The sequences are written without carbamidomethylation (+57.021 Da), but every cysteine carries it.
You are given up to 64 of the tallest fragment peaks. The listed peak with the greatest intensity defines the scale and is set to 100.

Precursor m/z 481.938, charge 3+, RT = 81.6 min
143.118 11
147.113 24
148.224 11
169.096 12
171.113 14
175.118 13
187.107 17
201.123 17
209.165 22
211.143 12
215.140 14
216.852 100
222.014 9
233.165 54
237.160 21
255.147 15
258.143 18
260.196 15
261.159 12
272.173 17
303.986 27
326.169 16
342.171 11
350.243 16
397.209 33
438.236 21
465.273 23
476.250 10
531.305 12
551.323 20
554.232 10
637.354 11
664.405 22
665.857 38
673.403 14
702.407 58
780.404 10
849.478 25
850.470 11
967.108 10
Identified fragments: 147.113 (y1), 438.236 (y3), 551.323 (y4), 664.405 (y5), 531.305 (y8^2), 637.354 (y10^2), 665.857 (y11^2), 171.113 (b2), 780.404 (b7), 258.143 (y2-17), 143.118 (a2)
Best hit: LGPDHFLLLYQK
Posterior probability: 99%
Mods: none; Bond coverage: 7 of 11; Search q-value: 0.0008; Source protein: phosphatidylinositol-4,5-bisphosphate 3-kinase (PIK3CG, A0ABI0NMT8); Position in protein: 91-102; Species: Bos taurus; Order taken from the database: P3-D4, H5-L7, Y10-Q11

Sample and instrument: Sample species: Bos taurus. Sample conditions: material: testes parenchyma. The digest was prepared with trypsin. MS2 spectra: HCD, acquired on Q Exactive.